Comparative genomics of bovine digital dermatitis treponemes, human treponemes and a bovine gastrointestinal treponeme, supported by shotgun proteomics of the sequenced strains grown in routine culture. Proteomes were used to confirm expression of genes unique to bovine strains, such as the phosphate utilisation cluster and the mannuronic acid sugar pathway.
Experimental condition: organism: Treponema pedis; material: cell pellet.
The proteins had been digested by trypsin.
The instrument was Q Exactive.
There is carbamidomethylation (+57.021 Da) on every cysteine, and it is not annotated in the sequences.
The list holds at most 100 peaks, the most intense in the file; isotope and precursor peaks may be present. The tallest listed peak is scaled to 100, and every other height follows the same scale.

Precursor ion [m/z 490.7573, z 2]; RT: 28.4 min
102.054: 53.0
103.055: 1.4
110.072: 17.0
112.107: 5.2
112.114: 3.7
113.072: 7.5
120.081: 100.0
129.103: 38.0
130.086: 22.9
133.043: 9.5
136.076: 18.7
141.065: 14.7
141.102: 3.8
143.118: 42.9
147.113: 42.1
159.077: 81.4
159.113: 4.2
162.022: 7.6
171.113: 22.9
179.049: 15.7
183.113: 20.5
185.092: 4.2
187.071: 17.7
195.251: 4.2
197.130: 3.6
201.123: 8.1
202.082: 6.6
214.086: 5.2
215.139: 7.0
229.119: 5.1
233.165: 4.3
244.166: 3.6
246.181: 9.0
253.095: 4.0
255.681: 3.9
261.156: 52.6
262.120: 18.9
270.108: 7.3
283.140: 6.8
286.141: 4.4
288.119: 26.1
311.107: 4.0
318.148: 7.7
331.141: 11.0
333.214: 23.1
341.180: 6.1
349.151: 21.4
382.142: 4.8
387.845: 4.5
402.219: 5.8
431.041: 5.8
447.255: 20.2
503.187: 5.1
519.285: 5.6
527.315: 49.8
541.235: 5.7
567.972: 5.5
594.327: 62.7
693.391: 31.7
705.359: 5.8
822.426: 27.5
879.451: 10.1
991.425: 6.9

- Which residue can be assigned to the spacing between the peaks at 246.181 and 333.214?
  Measured gap 87.033 versus residue mass 87.032: a match to serine (S).

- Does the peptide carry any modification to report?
  The answer is no.

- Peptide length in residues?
  9 residues in total.

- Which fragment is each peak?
  y(1) +K at 147.113, y(2) +V at 246.181, y(3) +S at 333.214, y(4) +N at 447.255, y(5) +F at 594.327, y(6) +V at 693.391, y(7) +E at 822.426, y(8) +G at 879.451, b(2) +TG at 159.077, b(3) +E at 288.119, y(1)-H2O at 129.103, y(1)-NH3 at 130.086, b(2)-H2O at 141.065, b(3)-H2O at 270.108, internal GE at 187.071, internal EV-CO at 201.123, internal NS at 202.082, internal EV at 229.119, internal FN at 262.120, internal GEV at 286.141, internal FNS-H2O at 331.141, internal FNS at 349.151, imm(E) at 102.054, imm(F) at 120.081

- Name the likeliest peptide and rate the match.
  {"TGEVFNSVK": 0.99}

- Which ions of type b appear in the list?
  b2 and b3.

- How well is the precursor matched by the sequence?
  That is an error of +2.6 ppm, since the calculated m/z is 490.7560.

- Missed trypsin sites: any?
  Missed cleavages: none.

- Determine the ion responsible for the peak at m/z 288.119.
  The peak at m/z 288.119 is the ion b(3), which here means the first 3 residues (TGE), charge 1+.